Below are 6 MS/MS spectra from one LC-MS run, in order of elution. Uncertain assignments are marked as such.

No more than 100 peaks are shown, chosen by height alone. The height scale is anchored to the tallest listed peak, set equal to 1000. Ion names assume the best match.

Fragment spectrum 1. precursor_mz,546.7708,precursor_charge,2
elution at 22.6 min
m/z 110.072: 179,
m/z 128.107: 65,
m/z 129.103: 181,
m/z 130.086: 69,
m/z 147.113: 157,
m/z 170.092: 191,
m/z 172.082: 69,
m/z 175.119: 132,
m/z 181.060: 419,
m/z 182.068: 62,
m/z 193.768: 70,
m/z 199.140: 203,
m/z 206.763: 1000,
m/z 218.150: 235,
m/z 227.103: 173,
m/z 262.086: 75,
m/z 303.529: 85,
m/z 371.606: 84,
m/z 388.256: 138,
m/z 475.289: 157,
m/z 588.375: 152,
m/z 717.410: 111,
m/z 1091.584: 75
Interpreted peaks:
y1-18	129.103
y1-17	130.086
y1	147.113
y2	218.150
b2	262.086
y4	388.256
y5	475.289
y6	588.375
y7	717.410
Leading candidate: NM(ox)NELSGLAK
Chance of being right: 99%
Lower-ranked matches: none
Error: -1.0 ppm
Backbone bonds with an ion: 7 of 9
Measured neutral mass: 1091.527 Da

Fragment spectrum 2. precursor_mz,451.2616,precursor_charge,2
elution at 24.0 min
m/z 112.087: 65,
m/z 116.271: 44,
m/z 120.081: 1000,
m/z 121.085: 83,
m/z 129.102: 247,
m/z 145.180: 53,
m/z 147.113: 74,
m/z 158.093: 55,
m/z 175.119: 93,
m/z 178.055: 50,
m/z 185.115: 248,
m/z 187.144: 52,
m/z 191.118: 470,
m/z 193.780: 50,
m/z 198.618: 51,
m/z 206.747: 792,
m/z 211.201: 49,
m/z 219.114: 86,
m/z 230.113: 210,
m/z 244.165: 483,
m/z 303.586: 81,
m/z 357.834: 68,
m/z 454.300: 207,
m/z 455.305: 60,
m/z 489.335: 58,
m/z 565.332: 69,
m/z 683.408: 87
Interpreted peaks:
immonium F	120.081
immonium F isotope	121.085
y1-18	129.102
y1	147.113
a2	191.118
b2	219.114
int TQ	230.113
y2	244.165
y4	454.300
y4 isotope	455.305
y5-17	565.332
y6	683.408
Leading candidate: AFTQPLPK
Chance of being right: 98%
Lower-ranked matches: none
Error: +1.9 ppm
Backbone bonds with an ion: 4 of 7
Measured neutral mass: 900.509 Da

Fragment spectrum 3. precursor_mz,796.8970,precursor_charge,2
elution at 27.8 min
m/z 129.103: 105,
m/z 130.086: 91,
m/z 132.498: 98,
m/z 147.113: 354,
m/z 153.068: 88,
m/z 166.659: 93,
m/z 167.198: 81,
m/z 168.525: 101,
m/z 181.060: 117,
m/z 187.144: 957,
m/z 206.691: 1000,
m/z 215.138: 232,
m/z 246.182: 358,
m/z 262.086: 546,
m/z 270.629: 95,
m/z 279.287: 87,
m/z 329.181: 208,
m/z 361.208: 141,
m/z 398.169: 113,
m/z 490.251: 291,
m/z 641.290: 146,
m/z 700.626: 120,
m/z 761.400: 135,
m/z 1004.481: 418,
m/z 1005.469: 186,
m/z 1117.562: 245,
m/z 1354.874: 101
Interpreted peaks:
y1-18	129.103
y1-17	130.086
y1	147.113
a2	187.144
b2	215.138
y2	246.182
int NM(ox)	262.086
b3	329.181
y3	361.208
y4	490.251
y7	761.400
b9	1004.481
y10	1117.562
Leading candidate: TINM(ox)INEATVEDVK
Chance of being right: 99%
Lower-ranked matches: none
Error: +2.0 ppm
Backbone bonds with an ion: 9 of 13
Measured neutral mass: 1591.779 Da

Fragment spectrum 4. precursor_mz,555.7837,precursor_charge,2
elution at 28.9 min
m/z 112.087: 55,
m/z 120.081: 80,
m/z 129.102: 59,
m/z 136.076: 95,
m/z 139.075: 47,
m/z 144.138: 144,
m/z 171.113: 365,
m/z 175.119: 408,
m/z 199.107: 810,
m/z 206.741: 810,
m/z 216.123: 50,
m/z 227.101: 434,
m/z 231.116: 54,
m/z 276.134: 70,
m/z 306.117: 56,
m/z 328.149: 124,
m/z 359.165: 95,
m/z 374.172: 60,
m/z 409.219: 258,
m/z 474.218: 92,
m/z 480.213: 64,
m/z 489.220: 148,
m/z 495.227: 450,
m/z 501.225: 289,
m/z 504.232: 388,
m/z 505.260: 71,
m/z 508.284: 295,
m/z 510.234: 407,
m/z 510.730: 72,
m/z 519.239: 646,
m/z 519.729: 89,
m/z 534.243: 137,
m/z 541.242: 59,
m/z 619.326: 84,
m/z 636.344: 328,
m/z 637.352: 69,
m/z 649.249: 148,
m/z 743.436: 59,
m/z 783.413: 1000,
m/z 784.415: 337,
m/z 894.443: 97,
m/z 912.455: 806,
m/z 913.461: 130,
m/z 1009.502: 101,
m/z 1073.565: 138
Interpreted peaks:
immonium R-17	112.087
immonium F	120.081
immonium Y	136.076
a2	171.113
y1	175.119
b2	199.107
int PE	227.101
int FQ	276.134
b3	328.149
int PEF	374.172
y3	409.219
y8^2	505.260
y4	508.284
y5	636.344
y5 isotope	637.352
y6	783.413
y6 isotope	784.415
y7-18	894.443
y7	912.455
y7 isotope	913.461
y8	1009.502
Leading candidate: TPEFQVYAR
Chance of being right: 99%
Lower-ranked matches: none
Error: +2.1 ppm
Backbone bonds with an ion: 7 of 8
Measured neutral mass: 1109.553 Da

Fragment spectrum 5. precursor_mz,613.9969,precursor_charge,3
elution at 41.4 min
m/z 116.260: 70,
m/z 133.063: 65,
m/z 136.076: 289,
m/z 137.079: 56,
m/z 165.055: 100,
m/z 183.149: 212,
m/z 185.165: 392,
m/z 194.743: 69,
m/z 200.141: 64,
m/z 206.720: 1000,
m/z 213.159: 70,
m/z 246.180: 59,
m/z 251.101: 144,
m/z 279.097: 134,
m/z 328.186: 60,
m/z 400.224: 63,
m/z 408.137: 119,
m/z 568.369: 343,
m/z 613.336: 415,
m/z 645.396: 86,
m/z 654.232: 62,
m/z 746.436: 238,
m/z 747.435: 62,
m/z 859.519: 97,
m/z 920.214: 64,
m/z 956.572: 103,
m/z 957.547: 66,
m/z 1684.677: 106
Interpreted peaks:
immonium Y	136.076
immonium Y isotope	137.079
a2	185.165
b2	213.159
y2	246.180
b3	328.186
int DYE	408.137
y6	645.396
y7	746.436
y7 isotope	747.435
y8	859.519
y9	956.572
Leading candidate: VIDYEYTPLTANITVK
Chance of being right: 90%
Lower-ranked matches: none
Error: +1.2 ppm
Backbone bonds with an ion: 7 of 15
Measured neutral mass: 1838.969 Da

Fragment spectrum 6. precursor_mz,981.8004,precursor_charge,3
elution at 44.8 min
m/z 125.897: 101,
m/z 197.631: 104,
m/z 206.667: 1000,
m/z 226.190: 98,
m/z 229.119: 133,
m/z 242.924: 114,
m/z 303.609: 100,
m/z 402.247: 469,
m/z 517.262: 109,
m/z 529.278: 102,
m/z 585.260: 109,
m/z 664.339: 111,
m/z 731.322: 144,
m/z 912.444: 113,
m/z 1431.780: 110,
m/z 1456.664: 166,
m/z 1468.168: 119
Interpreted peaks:
b2	229.119
y4	402.247
y6	664.339
y8	912.444
Leading candidate: VESPSGDTETTTLAVGGTEAQTFFDGGIR
Chance of being right: 60%
Lower-ranked matches: none
Measured neutral mass: 2942.379 Da

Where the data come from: Sample: Pyrococcus furiosus. The sample: strain: HisOnly; material: His-tag affinity eluate from cell lysate; genotype: plasmid expressing 6xHis-tag only; treatment: pulldown bait: His-tag only (control); time: 12 hours growth; medium: half-strength SME with yeast extract, peptone, pyruvate; setting: 95 °C, anaerobic. Proteolysis: trypsin. Data acquired on Q Exactive HF.